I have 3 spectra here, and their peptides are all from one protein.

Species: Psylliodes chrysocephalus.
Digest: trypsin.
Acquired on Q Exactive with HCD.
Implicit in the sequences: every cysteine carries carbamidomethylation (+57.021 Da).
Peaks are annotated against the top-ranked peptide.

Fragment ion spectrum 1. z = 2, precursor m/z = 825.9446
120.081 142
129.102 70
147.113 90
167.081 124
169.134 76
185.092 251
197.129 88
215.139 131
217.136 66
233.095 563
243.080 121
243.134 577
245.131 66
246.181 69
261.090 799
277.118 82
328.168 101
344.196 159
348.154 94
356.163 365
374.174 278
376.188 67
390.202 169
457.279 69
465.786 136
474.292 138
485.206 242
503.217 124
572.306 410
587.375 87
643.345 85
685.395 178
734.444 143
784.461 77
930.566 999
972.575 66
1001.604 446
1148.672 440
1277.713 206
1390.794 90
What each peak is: {"147.11": "y1+ +K", "246.18": "y2+ +V", "474.29": "y4+ +DI", "587.38": "y5+ +L", "734.44": "y6+ +F", "930.57": "y8+ +PV", "465.79": "y8++", "1001.60": "y9+ +A", "1148.67": "y10+ +F", "1277.71": "y11+ +E", "1390.79": "y12+ +L", "261.09": "b2+ +EM", "374.17": "b3+ +L", "503.22": "b4+ +E", "129.10": "y1-H2O+", "243.08": "b2-H2O+", "356.16": "b3-H2O+", "485.21": "b4-H2O+", "233.10": "a2+", "169.13": "internal-PV-CO", "197.13": "internal-PV", "215.14": "internal-LE-CO", "217.14": "internal-ML-CO", "243.13": "internal-LE", "245.13": "internal-ML", "277.12": "internal-EF", "344.20": "internal-PVF", "348.15": "internal-EFA", "376.19": "internal-FLD", "390.20": "internal-LEF", "457.28": "internal-PVFL", "572.31": "internal-PVFLD", "685.40": "internal-PVFLDI", "120.08": "imm. F"}
Leading candidate: EMLEFAPVFLDIVK
Match confidence: near certain, 99%

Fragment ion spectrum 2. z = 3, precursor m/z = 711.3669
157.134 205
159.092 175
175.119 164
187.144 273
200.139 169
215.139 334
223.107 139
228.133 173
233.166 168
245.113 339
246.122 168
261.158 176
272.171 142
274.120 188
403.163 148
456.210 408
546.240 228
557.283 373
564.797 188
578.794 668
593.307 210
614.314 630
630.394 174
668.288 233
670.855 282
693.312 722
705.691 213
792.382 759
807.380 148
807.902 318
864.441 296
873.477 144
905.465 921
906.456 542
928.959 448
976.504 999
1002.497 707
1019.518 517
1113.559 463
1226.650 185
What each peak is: {"175.12": "y1+ +R", "272.17": "y2+ +P", "546.24": "y4+ +NC", "693.31": "y5+ +F", "792.38": "y6+ +V", "905.47": "y7+ +L", "976.50": "y8+ +A", "1113.56": "y9+ +H", "557.28": "y9++", "1226.65": "y10+ +L", "807.90": "y13++ +CEV", "864.44": "y14++ +I", "928.96": "y15++ +E", "1002.50": "y16++ +F", "807.38": "b6+", "1019.52": "b8+ +VL", "578.79": "b9++ +H", "614.31": "b10++ +A", "670.86": "b11++ +L", "705.69": "precursor-NH3+++", "274.12": "internal-IC", "403.16": "internal-EIC"}
Leading candidate: KFEICEVLHALVFNCPR
Match confidence: near certain, 99%

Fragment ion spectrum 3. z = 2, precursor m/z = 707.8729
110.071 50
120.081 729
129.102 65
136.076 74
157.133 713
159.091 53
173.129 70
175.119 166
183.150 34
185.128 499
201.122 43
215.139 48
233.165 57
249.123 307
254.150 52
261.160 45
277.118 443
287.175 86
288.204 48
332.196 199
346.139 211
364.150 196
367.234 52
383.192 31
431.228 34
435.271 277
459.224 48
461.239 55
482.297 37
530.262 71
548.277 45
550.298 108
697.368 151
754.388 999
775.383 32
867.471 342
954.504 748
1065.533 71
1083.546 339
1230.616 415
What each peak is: {"175.12": "y1+ +R", "288.20": "y2+ +L", "435.27": "y3+ +F", "550.30": "y4+ +D", "697.37": "y5+ +F", "754.39": "y6+ +G", "867.47": "y7+ +I", "954.50": "y8+ +S", "1083.55": "y9+ +E", "1230.62": "y10+ +F", "185.13": "b2+ +AI", "332.20": "b3+ +F", "461.24": "b4+ +E", "1065.53": "y9-H2O+", "530.26": "b5-H2O+", "157.13": "a2+", "173.13": "internal-SI-CO", "201.12": "internal-SI", "233.17": "internal-IF-CO", "249.12": "internal-FE-CO", "261.16": "internal-IF", "277.12": "internal-FE", "346.14": "internal-FES-H2O", "364.15": "internal-FES", "120.08": "imm. F"}
Leading candidate: AIFESIGFDFLR
Match confidence: near certain, 99%

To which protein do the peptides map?
Neurochondrin-like protein (PSYICH_LOCUS10951, A0A9P0GHT7).

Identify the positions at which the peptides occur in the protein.
AIFESIGFDFLR (47-58), EMLEFAPVFLDIVK (97-110), KFEICEVLHALVFNCPR (209-225).

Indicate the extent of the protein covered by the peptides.
43 of the 730 residues, or 6%.